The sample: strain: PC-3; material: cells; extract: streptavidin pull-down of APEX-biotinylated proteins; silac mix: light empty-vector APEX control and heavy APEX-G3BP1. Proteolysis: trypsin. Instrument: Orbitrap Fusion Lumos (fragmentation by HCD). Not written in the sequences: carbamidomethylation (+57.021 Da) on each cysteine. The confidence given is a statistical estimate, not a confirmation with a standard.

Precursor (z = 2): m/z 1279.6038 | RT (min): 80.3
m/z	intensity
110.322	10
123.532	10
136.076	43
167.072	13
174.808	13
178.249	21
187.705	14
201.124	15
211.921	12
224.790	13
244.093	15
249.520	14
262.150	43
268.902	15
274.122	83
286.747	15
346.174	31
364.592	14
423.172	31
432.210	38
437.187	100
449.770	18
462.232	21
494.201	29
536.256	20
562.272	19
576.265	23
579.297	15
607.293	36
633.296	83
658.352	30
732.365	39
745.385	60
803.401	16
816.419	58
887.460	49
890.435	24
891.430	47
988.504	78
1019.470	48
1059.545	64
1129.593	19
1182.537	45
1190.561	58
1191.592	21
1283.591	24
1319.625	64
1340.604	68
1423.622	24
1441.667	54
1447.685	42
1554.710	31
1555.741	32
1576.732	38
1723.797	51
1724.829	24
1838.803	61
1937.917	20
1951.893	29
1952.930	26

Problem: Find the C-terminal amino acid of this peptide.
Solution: Lysine, written K.

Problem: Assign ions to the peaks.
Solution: 658.352 = y6, 745.385 = y7 +S, 816.419 = y8 +A, 887.460 = y9 +A, 988.504 = y10 +T, 1059.545 = y11 +A, 1319.625 = y13 +EM, 1447.685 = y14 +Q, 1576.732 = y15 +E, 1723.797 = y16 +F, 1838.803 = y17 +D, 1951.893 = y18 +L, 274.122 = b2 +LC, 437.187 = b3 +Y, 536.256 = b4 +V, 607.293 = b5 +A, 579.297 = a5, 201.124 = int SL, 423.172 = int CYV, 136.076 = Imm-Y

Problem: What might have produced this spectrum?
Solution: LCYVALDFEQEMATAASSSSLEK(+8.01) (firm, 99%)

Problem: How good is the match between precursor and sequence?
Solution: Theoretical m/z 1279.5977; mass error +4.8 ppm.

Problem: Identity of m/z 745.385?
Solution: m/z 745.385 is labelled y7, which refers to the last 7 residues (SSSSLEK), charge 1+.